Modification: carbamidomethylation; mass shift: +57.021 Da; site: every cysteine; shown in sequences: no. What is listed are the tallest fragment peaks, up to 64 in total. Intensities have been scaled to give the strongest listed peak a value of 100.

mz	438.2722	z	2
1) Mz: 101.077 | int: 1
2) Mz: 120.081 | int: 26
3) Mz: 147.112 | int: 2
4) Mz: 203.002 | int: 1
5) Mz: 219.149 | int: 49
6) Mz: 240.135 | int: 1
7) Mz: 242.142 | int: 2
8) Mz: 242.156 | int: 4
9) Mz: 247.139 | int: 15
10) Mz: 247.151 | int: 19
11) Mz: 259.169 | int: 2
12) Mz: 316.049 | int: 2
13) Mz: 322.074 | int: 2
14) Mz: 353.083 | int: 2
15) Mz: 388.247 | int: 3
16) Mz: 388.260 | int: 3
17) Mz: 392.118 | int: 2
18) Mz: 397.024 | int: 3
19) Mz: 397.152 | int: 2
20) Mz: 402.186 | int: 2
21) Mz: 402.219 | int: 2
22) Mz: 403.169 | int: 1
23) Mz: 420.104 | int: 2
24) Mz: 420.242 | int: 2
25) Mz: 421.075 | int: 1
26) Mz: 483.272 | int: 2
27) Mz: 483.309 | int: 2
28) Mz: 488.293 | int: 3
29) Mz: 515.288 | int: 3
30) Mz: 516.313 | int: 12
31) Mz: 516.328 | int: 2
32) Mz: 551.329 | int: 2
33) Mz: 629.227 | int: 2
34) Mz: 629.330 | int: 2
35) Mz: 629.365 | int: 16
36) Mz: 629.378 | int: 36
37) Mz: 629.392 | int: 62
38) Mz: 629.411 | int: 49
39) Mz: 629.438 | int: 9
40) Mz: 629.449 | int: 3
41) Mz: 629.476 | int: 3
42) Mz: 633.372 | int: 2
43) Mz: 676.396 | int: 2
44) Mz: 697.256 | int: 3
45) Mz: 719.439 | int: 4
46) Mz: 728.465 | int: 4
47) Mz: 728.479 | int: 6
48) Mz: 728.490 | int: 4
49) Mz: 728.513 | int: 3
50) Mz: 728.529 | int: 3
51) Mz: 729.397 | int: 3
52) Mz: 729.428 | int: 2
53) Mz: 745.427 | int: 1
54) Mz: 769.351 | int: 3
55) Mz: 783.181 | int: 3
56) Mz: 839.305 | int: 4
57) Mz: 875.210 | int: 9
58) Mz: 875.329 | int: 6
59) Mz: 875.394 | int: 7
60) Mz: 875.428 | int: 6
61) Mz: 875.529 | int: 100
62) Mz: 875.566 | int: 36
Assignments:
| m/z | ion |
|---|---|
| 147.112 | y1 |
| 388.260 | y3 |
| 516.313 | y4 |
| 629.392 | y5 |
| 728.465 | y6 |
| 488.293 | b4 |
| 729.428 | b6 |
| 219.149 | a2 |
| 875.529 | parent |
| 120.081 | imm(F) |
Call: FVLQLQK
How sure: 95%
Competing matches: -
Modifications: none; Elemental formula: C42H70N10O10; Mass error: +2.5 ppm; Matched intensity: 46%; Bond coverage: 5 of 6; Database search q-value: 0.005; Order not shown by the fragments: L5-Q6

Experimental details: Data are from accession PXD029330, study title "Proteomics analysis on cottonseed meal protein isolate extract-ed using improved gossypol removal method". Sample: Gossypium hirsutum. The study developed an alkaline extraction with an acidified ethanol gossypol-removal step to make a cottonseed meal protein isolate fit for human food. Label-free shotgun proteomics compared the isolate before and after gossypol removal, with three biological replicates each. Digestibility fractions from an in vitro pepsin and trypsin/chymotrypsin assay were also profiled. Sample details: material: cottonseed meal protein isolate; treatment: gossypol removal (phosphoric acid in ethanol). Cleaved with trypsin. The mass spectrometer used for acquisition was TripleTOF 6600.